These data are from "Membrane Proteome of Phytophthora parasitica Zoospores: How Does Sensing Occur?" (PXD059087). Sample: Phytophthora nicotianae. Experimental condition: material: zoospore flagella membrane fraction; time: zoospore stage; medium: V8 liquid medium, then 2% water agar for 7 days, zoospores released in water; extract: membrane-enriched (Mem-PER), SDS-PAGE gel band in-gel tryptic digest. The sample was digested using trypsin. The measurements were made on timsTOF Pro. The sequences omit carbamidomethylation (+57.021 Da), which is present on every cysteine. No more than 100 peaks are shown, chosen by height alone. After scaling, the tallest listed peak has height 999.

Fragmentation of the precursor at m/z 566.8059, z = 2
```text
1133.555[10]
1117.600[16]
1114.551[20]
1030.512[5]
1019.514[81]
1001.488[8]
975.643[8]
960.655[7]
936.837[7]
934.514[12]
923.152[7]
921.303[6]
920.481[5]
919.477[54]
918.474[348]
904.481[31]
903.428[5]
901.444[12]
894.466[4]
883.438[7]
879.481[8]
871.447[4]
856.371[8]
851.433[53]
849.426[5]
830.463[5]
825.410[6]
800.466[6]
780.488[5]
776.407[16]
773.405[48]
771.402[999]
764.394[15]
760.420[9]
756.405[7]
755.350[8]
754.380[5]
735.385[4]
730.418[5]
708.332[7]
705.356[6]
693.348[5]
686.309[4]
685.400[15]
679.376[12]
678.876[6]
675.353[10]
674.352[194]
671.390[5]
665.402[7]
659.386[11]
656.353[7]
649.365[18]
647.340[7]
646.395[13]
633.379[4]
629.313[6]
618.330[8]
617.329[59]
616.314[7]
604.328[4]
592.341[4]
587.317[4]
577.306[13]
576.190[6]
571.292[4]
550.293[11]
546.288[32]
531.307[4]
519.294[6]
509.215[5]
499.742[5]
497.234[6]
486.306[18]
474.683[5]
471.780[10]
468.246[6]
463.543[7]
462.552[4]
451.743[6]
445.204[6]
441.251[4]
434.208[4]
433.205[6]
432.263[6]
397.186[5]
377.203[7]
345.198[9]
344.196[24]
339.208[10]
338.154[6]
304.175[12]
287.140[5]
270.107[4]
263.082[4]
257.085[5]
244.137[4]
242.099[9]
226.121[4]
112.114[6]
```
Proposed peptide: LTFPGAIEER
Confidence: 99%
Competing matches: none close
Modifications: none | Molecular formula: C51H81N13O16 | Calculated mass: 1131.5924 Da | Precursor mass error: +4.3 ppm | Intensity explained: 73% | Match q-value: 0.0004 | Order not shown by the fragments: E8-R10
Peaks accounted for: y7 = 771.402, y8 = 918.474, y6 = 674.352, y9 = 1019.514, y5 = 617.329, y8 M+1 = 919.477, y4 = 546.288, b3-H2O = 344.196, y8-NH3 = 901.444, y6 M+1 = 675.353, b3-H2O M+1 = 345.198, y5 M+1 = 618.330, y7-H2O++ = 377.203, int(PGAIE) = 468.246, y3 = 433.205, y2-NH3 = 287.140, y8 M+2 = 920.481, y7-NH3 = 754.380, b4-H2O = 441.251, int(PGA) = 226.121, b6 = 587.317